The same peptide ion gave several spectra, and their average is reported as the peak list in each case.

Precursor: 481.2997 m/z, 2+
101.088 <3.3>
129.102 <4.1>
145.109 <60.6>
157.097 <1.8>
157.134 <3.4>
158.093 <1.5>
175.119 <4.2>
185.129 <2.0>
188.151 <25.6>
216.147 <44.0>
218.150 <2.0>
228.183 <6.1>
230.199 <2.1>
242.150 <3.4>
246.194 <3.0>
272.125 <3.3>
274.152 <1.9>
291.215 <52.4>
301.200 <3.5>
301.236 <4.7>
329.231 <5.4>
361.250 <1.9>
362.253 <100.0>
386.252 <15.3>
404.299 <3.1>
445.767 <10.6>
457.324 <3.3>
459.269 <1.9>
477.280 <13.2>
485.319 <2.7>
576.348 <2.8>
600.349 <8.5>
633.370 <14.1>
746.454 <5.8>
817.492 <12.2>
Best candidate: [+144.1021]-AIGVDAK[+144.1021], 0.99
Modified residues: an iTRAQ 4-plex tag on the N-terminus and an iTRAQ 4-plex tag on K7 | Theoretical neutral mass: 960.5848 Da | Cleavages seen: 6 of 6
Peak assignments: internal-GV-CO = 129.10, intact tag = 145.11, internal-GV = 157.10, a1 = 188.15, b1 = 216.15, internal-GVD = 272.13, y1 = 291.22, a2 = 301.24, b2 = 329.23, y2 = 362.25, b3 = 386.25, a4 = 457.32, y3-H2O = 459.27, y3 = 477.28, b4 = 485.32, y4 = 576.35, b5 = 600.35, y5 = 633.37, y6 = 746.45

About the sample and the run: Derived from Arabidopsis thaliana. The peptide ions were fragmented by HCD.